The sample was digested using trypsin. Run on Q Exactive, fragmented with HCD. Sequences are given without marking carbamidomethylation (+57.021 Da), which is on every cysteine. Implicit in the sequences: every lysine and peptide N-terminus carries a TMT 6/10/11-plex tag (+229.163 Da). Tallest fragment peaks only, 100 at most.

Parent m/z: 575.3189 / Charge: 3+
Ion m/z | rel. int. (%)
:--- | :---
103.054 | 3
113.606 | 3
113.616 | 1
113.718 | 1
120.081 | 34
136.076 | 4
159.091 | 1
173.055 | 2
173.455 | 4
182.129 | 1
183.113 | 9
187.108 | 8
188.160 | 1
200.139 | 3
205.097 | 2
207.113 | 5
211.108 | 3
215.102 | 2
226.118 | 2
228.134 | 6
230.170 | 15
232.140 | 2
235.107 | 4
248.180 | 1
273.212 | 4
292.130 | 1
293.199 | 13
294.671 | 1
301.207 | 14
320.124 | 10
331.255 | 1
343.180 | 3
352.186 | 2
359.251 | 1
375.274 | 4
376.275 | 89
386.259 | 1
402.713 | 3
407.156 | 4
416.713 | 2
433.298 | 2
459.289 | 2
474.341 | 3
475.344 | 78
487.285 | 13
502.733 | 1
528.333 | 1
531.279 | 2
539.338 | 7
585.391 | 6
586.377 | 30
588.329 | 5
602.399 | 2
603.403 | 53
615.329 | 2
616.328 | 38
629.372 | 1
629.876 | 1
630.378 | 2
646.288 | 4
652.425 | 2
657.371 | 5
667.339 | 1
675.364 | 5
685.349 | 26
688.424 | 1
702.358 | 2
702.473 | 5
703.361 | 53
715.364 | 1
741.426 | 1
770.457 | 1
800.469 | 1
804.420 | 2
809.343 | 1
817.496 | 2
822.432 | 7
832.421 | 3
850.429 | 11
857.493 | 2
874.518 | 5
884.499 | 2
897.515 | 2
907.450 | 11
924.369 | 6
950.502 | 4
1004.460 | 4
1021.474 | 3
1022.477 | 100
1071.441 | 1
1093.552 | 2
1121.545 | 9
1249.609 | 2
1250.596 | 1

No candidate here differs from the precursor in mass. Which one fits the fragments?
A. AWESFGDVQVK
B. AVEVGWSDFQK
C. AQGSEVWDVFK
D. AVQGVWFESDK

AWESFGDVQVK (A).

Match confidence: firm
Fragment ions:
376.275: y1
475.344: y2
603.403: y3
702.473: y4
817.496: y5
874.518: y6
301.207: b1
487.285: b2
616.328: b3
703.361: b4
850.429: b5
907.450: b6
1022.477: b7
1121.545: b8
1249.609: b9
359.251: y1-NH3
585.391: y3-H2O
586.377: y3-NH3
800.469: y5-NH3
857.493: y6-NH3
685.349: b4-H2O
832.421: b5-H2O
1004.460: b7-H2O
273.212: a1
459.289: a2
588.329: a3
675.364: a4
822.432: a5
1093.552: a8
173.055: internal GD
187.108: internal DV-CO
200.139: internal VQ-CO
205.097: internal FG
207.113: internal SF-CO
215.102: internal DV
228.134: internal VQ
235.107: internal SF
292.130: internal SFG
320.124: internal FGD
407.156: internal SFGD
120.081: imm(F)
159.091: imm(W)
230.170: whole tag